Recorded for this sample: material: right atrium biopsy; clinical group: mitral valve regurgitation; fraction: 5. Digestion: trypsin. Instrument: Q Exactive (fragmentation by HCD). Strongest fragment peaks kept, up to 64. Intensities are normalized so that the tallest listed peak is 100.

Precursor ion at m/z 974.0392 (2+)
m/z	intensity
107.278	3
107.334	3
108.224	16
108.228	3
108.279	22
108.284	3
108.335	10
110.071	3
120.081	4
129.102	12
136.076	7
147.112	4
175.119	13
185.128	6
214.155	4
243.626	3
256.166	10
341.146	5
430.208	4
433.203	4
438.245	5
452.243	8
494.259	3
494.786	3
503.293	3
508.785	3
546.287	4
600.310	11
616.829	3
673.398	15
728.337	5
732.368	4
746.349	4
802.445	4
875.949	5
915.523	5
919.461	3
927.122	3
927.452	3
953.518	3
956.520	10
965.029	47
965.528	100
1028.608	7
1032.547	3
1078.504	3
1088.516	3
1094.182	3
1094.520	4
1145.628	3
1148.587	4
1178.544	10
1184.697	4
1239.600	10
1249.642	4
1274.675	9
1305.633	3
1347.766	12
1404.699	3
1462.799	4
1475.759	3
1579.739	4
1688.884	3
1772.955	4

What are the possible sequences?
QISRDYGVLLEGSGLALR
Posterior probability: 0.99

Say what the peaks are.
ion	m/z
parent-17^2+	965.53
parent-18^2+	965.03
y7	673.40
y1	175.12
y13	1347.77
b5	600.31
b11	1274.68
Imm-Y	136.08
y10	1028.61
int LA	185.13
y9	915.52
y12	1184.70
b6-17	746.35
y14	1462.80
b17	1772.96
a2	214.16
y8	802.45
y16-17	1688.88
b9	1032.55
b14	1475.76
b8	919.46
b10	1145.63

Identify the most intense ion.
What appears at m/z 965.528 is parent-17^2+, namely the whole peptide after loss of ammonia.

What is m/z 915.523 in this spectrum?
Identity of m/z 915.523: y9 - the last 9 residues (LEGSGLALR), charge 1+.

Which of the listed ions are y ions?
y1, y7, y8, y9, y10, y12, y13 and y14.